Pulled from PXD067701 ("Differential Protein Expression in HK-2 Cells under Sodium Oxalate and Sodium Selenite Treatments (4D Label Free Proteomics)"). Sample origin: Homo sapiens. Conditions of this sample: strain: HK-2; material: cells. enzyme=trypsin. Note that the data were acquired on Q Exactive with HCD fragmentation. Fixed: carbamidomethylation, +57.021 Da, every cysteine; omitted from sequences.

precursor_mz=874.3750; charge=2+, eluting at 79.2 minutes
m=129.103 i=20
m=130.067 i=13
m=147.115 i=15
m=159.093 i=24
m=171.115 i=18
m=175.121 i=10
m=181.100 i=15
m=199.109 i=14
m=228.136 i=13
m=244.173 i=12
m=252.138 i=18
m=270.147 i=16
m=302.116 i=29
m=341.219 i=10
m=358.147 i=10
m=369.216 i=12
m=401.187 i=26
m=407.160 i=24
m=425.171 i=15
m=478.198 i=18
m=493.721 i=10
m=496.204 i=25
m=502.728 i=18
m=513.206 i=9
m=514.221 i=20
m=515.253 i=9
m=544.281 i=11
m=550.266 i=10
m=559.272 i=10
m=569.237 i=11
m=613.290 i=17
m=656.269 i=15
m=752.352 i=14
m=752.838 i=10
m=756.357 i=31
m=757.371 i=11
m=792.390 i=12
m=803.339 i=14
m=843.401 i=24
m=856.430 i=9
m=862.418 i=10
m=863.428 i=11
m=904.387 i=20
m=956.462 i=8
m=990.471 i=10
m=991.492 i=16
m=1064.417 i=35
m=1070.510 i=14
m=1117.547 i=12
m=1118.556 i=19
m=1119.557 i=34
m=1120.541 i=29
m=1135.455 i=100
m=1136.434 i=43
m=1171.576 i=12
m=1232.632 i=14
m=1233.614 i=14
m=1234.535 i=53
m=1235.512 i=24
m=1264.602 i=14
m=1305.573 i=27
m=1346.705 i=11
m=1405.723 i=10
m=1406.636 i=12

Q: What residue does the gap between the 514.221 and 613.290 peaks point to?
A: For a gap of 99.069, the match is valine (V), with residue mass 99.068.

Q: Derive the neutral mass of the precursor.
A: That works out to 1746.735 Da: (m/z − 1.00728) × 2.

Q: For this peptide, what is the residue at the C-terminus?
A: It is lysine (K).

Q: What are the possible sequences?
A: EDPTAVACTFSCMMK
ID confidence: secure, 99%

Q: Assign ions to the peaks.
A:
* 1135.455 = y9
* 1234.535 = y10
* 1064.417 = y8
* 1305.573 = y11
* 129.103 = y1-H2O
* 904.387 = y7
* 514.221 = b5
* 252.138 = internal PTA-H2O
* 613.290 = b6
* 270.147 = internal PTA
* 425.171 = b4-H2O
* 147.115 = y1
* 656.269 = y5
* 803.339 = y6
* 369.216 = internal PTAV
* 569.237 = y4

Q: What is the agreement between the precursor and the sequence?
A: Expected m/z 874.3615; deviation +15.4 ppm.

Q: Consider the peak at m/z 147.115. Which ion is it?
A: At m/z 147.115 the ion is y1, which denotes the last residue (K), charge 1+.

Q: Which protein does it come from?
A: Coatomer subunit gamma-1 (COPG1, Q9Y678), residues 715 to 729.